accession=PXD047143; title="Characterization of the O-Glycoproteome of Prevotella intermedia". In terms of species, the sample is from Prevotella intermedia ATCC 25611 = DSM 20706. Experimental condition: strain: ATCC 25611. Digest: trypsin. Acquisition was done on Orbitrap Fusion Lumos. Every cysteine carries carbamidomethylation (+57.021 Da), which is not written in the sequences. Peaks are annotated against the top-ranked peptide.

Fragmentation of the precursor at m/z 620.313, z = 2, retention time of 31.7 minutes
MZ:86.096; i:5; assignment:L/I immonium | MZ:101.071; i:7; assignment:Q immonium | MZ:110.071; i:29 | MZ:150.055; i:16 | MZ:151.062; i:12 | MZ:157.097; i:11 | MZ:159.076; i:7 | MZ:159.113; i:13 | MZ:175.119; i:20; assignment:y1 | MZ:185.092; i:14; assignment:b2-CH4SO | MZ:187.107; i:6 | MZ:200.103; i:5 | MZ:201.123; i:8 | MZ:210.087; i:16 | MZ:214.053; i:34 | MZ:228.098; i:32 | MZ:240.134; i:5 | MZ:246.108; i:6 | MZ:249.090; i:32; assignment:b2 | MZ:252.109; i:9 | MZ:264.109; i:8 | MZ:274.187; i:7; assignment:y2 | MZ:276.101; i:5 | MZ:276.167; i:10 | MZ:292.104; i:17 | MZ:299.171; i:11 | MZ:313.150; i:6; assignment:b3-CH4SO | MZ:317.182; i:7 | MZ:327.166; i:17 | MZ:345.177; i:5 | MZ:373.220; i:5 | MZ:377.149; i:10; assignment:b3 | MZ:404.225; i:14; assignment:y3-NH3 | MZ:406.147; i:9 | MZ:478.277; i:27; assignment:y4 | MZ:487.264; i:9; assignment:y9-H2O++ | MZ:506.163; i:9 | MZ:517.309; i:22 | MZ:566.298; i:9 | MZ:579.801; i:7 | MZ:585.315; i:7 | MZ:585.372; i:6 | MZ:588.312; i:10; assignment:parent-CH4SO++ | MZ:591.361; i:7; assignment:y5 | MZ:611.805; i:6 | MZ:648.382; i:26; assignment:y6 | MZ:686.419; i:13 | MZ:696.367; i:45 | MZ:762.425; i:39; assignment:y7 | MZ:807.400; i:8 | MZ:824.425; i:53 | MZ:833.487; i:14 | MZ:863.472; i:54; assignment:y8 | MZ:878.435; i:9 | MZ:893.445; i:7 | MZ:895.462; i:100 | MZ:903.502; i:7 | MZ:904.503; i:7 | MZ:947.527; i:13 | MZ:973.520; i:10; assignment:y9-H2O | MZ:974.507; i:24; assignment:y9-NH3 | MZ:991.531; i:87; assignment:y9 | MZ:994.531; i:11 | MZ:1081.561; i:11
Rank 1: TM(ox)QTNGLGFVR
Confidence: 99%
Close rivals: n/a
Mods: oxidation on M2; Calculated mass: 1238.6078 Da; Share of listed intensity explained: 38%; Bond coverage: 8 of 10; Order taken from the database: T1-M2, G8-F9